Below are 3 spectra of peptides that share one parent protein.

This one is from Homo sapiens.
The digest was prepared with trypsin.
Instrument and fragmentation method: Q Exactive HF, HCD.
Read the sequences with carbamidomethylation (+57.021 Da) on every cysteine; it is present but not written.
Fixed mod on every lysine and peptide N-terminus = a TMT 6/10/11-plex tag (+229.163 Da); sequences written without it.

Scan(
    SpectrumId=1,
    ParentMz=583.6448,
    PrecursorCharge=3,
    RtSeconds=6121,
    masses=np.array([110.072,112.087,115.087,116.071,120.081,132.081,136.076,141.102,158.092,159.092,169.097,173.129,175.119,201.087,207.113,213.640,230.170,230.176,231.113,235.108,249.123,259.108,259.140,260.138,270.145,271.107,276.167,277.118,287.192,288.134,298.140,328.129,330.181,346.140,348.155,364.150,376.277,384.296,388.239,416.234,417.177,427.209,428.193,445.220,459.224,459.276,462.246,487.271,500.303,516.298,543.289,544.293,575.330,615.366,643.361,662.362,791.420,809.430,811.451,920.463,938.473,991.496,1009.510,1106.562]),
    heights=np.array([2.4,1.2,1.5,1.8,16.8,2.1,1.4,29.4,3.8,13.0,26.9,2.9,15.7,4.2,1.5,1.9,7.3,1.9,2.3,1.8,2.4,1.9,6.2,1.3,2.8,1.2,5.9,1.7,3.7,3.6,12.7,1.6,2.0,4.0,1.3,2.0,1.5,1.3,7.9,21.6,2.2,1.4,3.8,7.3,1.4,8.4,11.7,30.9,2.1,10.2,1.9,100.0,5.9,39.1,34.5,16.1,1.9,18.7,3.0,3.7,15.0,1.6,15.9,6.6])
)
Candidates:
1. GEAGVPAEFSIWTR (confidence 0.99)
Peaks accounted for: y1 at 175.119, y2 at 276.167, y3 at 462.246, y4 at 575.330, y5 at 662.362, y6 at 809.430, y7 at 938.473, y8 at 1009.510, y9 at 1106.562, b1 at 287.192, b2 at 416.234, b3 at 487.271, b4 at 544.293, b5 at 643.361, b7 at 811.451, y1-NH3 at 158.092, y2-NH3 at 259.140, y3-NH3 at 445.220, y6-H2O at 791.420, y7-H2O at 920.463, y8-H2O at 991.496, a2 at 388.239, a3 at 459.276, a4 at 516.298, a5 at 615.366, PA-CO internal at 141.102, PA internal at 169.097, EA internal at 201.087, FS-CO internal at 207.113, FS internal at 235.108, EF-CO internal at 249.123, EF-H2O internal at 259.108, WT-CO internal at 260.138, EF internal at 277.118, WT internal at 288.134, PAE internal at 298.140, EFS-H2O internal at 346.140, AEF internal at 348.155, EFS internal at 364.150, immonium R-NH3 at 112.087, immonium F at 120.081, immonium W at 159.092, whole tag at 230.170

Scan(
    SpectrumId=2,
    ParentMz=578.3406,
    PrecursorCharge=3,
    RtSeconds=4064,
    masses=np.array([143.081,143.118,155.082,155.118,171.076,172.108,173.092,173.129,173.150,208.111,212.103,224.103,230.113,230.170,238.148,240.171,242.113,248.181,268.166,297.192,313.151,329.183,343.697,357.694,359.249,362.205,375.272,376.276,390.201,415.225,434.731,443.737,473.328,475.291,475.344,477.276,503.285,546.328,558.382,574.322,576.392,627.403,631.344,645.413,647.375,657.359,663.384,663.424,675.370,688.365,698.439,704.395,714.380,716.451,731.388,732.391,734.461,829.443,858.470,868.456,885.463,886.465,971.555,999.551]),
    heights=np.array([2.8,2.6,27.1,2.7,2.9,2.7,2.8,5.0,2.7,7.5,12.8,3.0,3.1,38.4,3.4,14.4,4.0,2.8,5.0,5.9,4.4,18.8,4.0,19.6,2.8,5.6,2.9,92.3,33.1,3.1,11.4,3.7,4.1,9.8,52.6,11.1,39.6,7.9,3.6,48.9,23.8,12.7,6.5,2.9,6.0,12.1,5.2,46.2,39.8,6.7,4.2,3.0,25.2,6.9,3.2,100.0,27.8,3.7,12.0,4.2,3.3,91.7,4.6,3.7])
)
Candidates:
1. CLATGPGIASTVK (confidence 0.99)
Peaks accounted for: y1 at 376.276, y2 at 475.344, y3 at 576.392, y4 at 663.424, y5 at 734.461, b1 at 390.201, b2 at 503.285, b3 at 574.322, b4 at 675.370, b5 at 732.391, b6 at 829.443, b7 at 886.465, b8 at 999.551, y1-NH3 at 359.249, y3-H2O at 558.382, y4-H2O at 645.413, y5-H2O at 716.451, b4-H2O at 657.359, b5-H2O at 714.380, b7-H2O at 868.456, a1 at 362.205, a2 at 475.291, a3 at 546.328, a4 at 647.375, a5 at 704.395, a7 at 858.470, a8 at 971.555, GP internal at 155.082, AT internal at 173.092, GPG internal at 212.103, ATG internal at 230.113, PGI internal at 268.166, TGPG internal at 313.151, GIAS internal at 329.183, whole tag at 230.170

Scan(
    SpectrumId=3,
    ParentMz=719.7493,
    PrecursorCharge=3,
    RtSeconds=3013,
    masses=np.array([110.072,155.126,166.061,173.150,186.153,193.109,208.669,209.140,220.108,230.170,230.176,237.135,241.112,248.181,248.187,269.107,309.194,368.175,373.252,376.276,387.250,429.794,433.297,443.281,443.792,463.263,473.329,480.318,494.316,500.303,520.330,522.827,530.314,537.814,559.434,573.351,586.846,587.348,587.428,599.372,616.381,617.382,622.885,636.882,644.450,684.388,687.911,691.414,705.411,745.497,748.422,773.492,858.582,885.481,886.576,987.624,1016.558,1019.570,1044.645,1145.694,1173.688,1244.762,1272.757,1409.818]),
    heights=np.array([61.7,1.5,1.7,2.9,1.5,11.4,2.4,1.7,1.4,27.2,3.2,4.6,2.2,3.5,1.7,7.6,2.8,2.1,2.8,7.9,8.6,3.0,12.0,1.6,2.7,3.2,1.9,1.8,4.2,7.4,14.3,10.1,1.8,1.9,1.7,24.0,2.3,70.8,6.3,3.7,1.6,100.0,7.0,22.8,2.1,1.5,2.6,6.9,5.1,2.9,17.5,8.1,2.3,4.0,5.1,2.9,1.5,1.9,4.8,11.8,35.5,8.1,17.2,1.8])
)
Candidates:
1. KGEITGEVHMPSGK (confidence 0.99)
Peaks accounted for: y1 at 376.276, y2 at 433.297, y3 at 520.330, y4 at 617.382, y4 2+ at 309.194, y5 at 748.422, y6 at 885.481, b1 at 587.428, b2 at 644.450, b3 at 773.492, b3 2+ at 387.250, b4 at 886.576, b4 2+ at 443.792, b5 at 987.624, b5 2+ at 494.316, b6 at 1044.645, b6 2+ at 522.827, b7 at 1173.688, b7 2+ at 587.348, b8 at 1272.757, b8 2+ at 636.882, b9 at 1409.818, b9 2+ at 705.411, y4-H2O at 599.372, a1 at 559.434, a3 at 745.497, a4 at 858.582, a7 at 1145.694, a8 at 1244.762, VH-CO internal at 209.140, VH internal at 237.135, HM-CO internal at 241.112, HM internal at 269.107, VHM internal at 368.175, immonium H at 110.072, whole tag at 230.170

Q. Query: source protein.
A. Filamin-B (FLNB, O75369).